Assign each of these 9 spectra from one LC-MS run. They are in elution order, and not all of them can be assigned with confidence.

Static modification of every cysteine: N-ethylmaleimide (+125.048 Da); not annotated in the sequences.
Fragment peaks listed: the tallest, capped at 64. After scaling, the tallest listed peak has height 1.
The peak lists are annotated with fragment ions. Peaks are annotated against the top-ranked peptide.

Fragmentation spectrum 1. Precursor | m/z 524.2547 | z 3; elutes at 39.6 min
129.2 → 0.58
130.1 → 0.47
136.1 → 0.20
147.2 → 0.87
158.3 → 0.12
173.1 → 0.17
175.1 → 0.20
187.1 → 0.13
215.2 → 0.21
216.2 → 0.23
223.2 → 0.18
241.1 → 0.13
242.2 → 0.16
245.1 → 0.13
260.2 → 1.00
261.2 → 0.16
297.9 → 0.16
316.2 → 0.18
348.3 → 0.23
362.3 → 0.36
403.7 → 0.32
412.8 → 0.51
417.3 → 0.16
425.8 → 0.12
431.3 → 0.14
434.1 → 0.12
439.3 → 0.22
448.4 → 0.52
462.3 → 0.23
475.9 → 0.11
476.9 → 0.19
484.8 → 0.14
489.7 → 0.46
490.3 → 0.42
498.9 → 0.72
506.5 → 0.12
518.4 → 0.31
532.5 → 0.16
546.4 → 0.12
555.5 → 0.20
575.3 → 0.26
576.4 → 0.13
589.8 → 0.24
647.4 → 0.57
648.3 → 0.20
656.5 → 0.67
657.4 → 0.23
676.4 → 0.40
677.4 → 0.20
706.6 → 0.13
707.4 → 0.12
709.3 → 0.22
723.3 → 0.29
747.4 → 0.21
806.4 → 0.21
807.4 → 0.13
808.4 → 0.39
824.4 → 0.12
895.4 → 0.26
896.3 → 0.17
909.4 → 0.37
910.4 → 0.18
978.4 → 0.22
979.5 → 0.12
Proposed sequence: unassigned

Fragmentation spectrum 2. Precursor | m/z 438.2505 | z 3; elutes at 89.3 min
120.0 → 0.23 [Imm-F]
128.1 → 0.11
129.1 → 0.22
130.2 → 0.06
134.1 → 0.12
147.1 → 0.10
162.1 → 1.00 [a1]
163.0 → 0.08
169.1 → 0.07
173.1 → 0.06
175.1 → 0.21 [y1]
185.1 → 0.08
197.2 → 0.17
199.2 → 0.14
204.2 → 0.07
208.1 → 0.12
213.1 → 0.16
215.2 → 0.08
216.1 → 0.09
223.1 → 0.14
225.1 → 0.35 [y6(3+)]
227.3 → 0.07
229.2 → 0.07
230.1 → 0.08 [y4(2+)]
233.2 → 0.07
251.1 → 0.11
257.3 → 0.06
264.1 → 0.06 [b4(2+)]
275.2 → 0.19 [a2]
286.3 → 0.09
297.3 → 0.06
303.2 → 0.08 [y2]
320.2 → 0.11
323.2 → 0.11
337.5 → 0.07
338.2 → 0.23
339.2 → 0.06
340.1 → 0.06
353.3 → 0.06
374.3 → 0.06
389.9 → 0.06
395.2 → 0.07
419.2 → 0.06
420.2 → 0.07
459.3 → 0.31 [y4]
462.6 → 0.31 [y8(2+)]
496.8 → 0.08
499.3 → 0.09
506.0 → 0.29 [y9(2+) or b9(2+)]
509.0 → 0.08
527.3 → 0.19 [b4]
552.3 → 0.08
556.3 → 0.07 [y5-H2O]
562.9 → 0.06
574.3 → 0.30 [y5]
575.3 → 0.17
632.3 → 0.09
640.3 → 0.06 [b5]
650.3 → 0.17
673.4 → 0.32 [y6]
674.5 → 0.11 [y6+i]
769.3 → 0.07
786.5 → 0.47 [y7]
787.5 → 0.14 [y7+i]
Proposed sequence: [Acetyl]-FLSHLVDGVKR
ID confidence: probable
Runners-up: none close

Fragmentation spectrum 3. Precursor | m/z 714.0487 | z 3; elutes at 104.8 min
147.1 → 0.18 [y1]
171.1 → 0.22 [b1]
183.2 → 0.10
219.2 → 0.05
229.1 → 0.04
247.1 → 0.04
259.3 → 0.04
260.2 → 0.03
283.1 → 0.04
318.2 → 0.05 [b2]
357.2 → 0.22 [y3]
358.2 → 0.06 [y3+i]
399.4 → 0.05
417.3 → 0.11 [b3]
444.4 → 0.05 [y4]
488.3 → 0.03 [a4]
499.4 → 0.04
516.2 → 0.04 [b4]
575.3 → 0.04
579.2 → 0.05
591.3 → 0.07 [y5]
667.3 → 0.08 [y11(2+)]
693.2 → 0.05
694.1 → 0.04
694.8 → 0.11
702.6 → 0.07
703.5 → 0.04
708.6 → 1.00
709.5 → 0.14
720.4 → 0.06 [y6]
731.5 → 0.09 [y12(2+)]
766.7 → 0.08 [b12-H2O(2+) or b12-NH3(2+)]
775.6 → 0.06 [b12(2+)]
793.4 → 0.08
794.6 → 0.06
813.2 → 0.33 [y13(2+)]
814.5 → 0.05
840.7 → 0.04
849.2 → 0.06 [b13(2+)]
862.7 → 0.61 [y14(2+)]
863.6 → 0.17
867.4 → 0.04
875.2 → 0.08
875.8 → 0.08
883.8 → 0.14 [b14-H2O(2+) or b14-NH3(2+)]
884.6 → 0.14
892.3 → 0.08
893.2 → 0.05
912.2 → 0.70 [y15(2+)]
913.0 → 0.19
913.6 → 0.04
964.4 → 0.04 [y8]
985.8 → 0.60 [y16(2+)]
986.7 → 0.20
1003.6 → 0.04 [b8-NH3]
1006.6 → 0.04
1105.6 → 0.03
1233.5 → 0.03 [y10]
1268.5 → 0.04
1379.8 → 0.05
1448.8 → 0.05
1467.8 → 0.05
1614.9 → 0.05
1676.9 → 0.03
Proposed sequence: [Acetyl]-KFVVYEVLREDEFSPLK
ID confidence: probable
Runners-up: K[Acetyl]FVVYEVLREDEFSPLK - unlikely

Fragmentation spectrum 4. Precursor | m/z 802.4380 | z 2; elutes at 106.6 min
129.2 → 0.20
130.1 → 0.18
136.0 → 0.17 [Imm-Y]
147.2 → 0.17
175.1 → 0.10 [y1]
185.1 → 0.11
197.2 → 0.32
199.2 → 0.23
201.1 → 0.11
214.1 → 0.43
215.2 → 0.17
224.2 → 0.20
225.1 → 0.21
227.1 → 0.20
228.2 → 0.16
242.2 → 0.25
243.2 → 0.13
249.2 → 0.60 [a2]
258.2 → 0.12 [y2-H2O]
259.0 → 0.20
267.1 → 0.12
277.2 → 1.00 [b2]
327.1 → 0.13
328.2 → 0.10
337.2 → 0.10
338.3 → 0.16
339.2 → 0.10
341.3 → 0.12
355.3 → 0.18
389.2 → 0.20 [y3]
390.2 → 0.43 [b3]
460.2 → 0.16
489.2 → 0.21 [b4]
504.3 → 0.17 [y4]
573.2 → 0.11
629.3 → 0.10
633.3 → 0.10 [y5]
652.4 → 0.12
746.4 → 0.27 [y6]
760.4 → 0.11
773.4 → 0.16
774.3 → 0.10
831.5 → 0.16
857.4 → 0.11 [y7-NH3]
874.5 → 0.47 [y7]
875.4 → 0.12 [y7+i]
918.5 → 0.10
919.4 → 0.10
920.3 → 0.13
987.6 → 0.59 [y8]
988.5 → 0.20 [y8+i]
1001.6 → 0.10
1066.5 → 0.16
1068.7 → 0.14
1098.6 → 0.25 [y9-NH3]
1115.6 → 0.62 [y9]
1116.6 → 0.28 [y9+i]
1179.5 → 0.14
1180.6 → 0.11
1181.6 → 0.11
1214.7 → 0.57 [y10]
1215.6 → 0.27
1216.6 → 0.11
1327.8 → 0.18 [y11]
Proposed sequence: [Acetyl]-AYIVQLQIEDLTR
ID confidence: probable
Runners-up: none close

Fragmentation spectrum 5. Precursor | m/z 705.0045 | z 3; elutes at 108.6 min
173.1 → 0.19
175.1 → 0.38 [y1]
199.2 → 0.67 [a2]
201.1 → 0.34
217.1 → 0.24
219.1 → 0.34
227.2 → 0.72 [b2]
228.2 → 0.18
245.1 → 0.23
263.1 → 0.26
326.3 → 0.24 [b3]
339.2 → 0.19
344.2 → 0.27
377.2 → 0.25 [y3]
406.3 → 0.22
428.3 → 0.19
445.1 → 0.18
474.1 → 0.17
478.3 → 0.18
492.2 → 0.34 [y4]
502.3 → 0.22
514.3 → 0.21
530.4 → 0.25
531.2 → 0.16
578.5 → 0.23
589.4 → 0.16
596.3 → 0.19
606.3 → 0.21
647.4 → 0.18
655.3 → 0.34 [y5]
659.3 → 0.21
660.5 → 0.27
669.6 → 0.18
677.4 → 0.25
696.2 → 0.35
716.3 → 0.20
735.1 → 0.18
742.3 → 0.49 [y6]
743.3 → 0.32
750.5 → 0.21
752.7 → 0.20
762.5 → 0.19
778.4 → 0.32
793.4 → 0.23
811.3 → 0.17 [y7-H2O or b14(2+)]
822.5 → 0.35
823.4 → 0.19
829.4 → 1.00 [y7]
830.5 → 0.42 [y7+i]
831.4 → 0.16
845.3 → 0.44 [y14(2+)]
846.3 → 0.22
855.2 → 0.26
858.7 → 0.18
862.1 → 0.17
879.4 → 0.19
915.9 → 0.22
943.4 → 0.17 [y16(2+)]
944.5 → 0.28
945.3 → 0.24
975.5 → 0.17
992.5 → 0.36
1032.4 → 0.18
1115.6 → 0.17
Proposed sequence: IIVPFVTCGDLSSYDSDR via the M+1 peak
ID confidence: confident
Runners-up: none close

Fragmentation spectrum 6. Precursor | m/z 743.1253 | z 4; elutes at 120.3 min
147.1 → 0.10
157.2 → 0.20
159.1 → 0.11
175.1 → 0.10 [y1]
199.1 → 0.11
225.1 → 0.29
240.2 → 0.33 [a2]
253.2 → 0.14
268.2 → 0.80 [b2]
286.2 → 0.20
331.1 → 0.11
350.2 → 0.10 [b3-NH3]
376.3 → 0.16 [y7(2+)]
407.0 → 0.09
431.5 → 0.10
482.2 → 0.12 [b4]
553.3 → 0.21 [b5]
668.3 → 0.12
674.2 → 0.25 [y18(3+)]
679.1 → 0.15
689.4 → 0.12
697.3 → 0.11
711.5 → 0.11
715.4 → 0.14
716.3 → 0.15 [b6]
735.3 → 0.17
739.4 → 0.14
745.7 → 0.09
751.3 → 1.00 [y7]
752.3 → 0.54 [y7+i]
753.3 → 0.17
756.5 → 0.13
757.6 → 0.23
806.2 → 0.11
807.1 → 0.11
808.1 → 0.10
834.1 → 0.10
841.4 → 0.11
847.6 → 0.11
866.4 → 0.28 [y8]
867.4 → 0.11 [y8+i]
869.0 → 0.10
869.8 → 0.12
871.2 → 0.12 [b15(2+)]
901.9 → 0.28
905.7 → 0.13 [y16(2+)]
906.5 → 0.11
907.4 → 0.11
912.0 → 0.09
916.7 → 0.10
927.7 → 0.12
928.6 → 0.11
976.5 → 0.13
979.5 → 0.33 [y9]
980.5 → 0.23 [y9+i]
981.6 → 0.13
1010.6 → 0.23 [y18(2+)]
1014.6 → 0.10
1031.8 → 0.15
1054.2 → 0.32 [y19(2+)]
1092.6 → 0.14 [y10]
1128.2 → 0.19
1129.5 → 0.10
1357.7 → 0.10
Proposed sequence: [Delta:H(2)C(2)]-IQVDAYFSPIHSQLDHLLDPSSFTGR
ID confidence: probable
Runners-up: none close

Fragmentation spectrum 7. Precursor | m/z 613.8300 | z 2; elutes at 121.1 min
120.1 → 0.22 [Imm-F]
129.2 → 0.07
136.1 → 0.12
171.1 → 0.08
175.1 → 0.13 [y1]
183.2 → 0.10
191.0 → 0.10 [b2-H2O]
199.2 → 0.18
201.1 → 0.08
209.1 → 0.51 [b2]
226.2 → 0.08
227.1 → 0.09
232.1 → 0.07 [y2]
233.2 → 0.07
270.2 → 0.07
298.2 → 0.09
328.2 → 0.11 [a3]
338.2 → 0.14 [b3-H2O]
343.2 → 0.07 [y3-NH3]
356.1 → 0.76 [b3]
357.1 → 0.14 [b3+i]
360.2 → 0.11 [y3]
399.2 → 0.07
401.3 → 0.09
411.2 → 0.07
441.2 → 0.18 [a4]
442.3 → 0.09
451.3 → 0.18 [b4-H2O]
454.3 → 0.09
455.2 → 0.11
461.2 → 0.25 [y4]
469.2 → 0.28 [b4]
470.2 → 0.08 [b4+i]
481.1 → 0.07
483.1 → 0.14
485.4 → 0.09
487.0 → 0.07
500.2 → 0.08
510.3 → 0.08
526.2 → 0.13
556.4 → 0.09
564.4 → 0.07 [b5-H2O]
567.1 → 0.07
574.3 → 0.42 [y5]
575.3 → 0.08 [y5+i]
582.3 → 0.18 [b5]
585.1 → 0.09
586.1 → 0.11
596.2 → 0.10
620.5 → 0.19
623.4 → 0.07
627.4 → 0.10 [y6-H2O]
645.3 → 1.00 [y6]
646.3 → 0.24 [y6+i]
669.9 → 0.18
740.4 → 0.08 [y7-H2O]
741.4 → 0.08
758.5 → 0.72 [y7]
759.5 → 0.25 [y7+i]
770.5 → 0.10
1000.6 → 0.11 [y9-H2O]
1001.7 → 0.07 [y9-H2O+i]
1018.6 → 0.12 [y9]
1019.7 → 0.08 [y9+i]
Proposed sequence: EGFLLALTQGR plus a sodium ion in place of a proton (+21.982 Da), site not determined
ID confidence: probable
Runners-up: none close

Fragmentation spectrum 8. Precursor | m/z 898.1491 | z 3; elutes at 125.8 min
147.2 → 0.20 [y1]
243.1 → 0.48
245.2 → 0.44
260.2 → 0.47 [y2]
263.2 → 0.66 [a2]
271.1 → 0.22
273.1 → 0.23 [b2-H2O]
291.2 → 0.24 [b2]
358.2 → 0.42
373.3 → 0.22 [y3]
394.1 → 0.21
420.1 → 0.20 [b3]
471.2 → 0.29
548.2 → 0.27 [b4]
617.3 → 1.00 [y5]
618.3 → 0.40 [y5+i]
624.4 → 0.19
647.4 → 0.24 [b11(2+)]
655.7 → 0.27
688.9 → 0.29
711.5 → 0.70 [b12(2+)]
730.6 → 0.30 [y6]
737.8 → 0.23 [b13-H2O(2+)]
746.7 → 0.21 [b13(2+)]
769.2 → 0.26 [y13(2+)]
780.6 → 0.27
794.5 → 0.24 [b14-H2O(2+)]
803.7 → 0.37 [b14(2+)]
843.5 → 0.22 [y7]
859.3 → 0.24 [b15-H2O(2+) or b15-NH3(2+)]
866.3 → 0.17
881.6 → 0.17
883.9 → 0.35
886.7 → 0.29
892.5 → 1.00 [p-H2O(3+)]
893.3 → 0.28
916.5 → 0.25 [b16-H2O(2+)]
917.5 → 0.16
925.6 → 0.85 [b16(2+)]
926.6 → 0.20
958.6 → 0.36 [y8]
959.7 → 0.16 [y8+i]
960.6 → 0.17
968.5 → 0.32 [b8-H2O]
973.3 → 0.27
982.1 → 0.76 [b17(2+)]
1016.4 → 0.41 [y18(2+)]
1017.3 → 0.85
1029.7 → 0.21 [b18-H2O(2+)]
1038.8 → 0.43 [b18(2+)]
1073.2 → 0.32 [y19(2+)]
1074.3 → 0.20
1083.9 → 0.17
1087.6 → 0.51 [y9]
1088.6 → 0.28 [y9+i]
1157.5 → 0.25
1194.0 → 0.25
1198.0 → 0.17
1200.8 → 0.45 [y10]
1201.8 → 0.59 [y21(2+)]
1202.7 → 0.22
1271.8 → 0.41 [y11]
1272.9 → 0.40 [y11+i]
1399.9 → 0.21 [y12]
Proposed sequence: [Acetyl]-TFEQLHSTIGHQALEDILPFLLK
ID confidence: possible
Runners-up: none close

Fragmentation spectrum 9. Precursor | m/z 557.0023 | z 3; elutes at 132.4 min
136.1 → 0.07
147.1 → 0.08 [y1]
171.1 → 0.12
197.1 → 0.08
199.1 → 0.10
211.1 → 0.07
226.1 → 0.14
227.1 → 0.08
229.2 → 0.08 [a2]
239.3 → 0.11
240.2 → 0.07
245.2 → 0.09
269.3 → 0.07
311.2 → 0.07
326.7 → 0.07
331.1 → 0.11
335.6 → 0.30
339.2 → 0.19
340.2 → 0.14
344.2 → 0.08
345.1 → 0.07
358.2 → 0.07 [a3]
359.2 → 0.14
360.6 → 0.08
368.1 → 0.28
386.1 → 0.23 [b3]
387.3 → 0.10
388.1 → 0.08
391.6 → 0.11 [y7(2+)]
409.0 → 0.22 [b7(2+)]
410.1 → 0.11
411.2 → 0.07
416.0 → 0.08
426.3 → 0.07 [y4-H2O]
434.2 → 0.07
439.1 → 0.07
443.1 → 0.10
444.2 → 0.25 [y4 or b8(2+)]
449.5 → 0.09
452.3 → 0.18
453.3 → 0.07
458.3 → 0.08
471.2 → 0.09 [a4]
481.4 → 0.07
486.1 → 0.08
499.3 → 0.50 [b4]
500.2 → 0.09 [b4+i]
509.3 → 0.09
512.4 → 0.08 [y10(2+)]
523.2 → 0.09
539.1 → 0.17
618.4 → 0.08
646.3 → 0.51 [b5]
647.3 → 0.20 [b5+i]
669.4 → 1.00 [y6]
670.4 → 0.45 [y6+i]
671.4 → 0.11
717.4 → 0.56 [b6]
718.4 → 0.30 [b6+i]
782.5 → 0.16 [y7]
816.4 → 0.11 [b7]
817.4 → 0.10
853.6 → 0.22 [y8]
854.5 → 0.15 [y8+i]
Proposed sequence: [Acetyl]-ITELFAVALPQLLAK
ID confidence: probable
Runners-up: none close

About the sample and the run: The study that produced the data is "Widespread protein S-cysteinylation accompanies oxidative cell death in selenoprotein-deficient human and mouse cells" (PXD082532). Species in the dataset: Homo sapiens and Mus musculus. The study asks whether disrupting selenocysteine metabolism upstream of GPX4 drives oxidative cell death, measuring protein S-cysteinylation. PSTK-knockout human HT-1080 cells and Txnrd1-knockout mouse Pfa1 cells were treated with or without buthionine sulfoximine to deplete glutathione, in the presence of liproxstatin-1, and cysteinylated, NEM-capped and unmodified cysteines were quantified in the same run. In situ TCA precipitation, lysis with NEM thiol blocking, acetone re-precipitation, in-gel trypsin digestion; C18 nanoLC 130-min gradient, Orbitrap Fusion Lumos with FAIMS (-40/-55/-70 V), DDA with HCD and ion-trap MS2. The sample: extract: in-gel tryptic digest. The protease here was trypsin. Instrument: Orbitrap Fusion Lumos (fragmentation by HCD). Low-resolution MS/MS; allow 0.5 m/z on fragment masses.